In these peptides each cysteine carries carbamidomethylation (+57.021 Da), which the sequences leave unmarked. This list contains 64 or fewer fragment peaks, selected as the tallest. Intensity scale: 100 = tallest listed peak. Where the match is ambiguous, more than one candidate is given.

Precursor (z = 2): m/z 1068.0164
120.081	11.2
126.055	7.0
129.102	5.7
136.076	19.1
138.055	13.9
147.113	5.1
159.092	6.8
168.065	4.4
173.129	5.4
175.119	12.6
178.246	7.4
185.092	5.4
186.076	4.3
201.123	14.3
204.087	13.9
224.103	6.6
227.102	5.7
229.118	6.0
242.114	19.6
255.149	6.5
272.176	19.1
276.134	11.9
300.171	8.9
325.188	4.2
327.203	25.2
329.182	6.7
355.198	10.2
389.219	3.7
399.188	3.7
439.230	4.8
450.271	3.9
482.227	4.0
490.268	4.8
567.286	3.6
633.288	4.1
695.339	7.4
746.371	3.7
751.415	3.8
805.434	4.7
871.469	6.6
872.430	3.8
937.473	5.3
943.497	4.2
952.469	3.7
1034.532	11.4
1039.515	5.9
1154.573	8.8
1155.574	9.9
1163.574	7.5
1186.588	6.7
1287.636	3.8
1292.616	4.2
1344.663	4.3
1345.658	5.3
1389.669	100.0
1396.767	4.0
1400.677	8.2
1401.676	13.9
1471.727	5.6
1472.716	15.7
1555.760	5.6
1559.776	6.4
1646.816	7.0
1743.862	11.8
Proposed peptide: N(deam)LYPSGLPEEYSFLTTFR
Confidence: 98%
Calculated monoisotopic mass: 2134.0259 Da; Precursor mass error: -3.6 ppm; Protein: Collagen alpha-1(IX) chain (COL9A1, P20849); Protein positions: 101-118; Taxon: Homo sapiens
Marked peaks: 175.119 [y(1)]; 871.469 [y(7)]; 1034.532 [y(8)]; 1163.574 [y(9)]; 1292.616 [y(10)]; 1389.669 [y(11)]; 695.339 [y(11)(2+)]; 1559.776 [y(13)]; 1646.816 [y(14)]; 1743.862 [y(15)]; 872.430 [y(15)(2+)]; 229.118 [b(2)]; 633.288 [b(6)]; 746.371 [b(7)]; 201.123 [a(2)]; 185.092 [int. PS]; 224.103 [int. PSG-18]; 227.102 [int. PE]; 242.114 [int. PSG]; 355.198 [int. PSGL]; 120.081 [immonium F]; 136.076 [immonium Y]

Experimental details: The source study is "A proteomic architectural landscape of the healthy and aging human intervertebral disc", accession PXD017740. Sample origin: Homo sapiens. Spatial proteomics of human lumbar intervertebral discs from a young and an aged cadaver, sampling 11 locations (outer and inner annulus fibrosus, nucleus pulposus and transition zone) across three disc levels to build a reference proteome and describe age-related changes. Sample conditions: material: intervertebral disc; extract: 4M guanidine hydrochloride extract, tryptic peptides; fraction: high pH reversed-phase fraction 2. The sample was digested using trypsin. Spectra were acquired by HCD fragmentation; the instrument was Orbitrap Fusion Lumos.